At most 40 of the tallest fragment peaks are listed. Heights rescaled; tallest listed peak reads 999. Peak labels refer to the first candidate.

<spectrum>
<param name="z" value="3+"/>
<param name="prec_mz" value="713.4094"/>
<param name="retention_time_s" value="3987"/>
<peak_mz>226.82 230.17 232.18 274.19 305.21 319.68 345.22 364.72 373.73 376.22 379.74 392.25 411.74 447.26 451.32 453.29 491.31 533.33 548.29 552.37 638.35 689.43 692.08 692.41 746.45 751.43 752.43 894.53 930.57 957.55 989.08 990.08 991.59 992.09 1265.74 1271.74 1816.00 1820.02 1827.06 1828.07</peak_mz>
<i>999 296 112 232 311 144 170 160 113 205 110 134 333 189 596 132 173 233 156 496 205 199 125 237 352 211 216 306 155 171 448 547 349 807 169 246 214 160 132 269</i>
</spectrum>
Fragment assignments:
451.32 → y1 +K[+304.2071]
552.37 → y2 +T
689.43 → y3 +H
345.22 → y3^2
746.45 → y4 +G
373.73 → y4^2
930.57 → y6 +AL
392.25 → b1 +[+304.2071]-S
491.31 → b2 +V
638.35 → b3 +M[+15.9949]
751.43 → b4 +L
364.72 → y4-H2O^2
692.08 → p-CH4SO^3
305.21 → cleaved tag
692.41 → p-CH4SO^3 isotope
Match: [+304.2071]-SVM[+15.9949]LAADSIALGHTK[+304.2071]
Match confidence: 99%
Modified residues: a TMTpro tag on the N-terminus, oxidation on M3 and a TMTpro tag on K15
Molecular formula: C81[13C]14H162N20[15N]4O28S
Mass error: +0.1 ppm
Share of listed intensity explained: 34%
Backbone bonds with an ion: 9 of 14
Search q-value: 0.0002

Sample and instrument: The sample derives from Bdellovibrio bacteriovorus HD100. Sample details: strain: HD100 and K-12 MG1655; material: cell pellet; genotype: wild type; medium: Ca/HEPES buffer. The peptides come from proteins digested with trypsin. Note that the instrument was Orbitrap Fusion Lumos.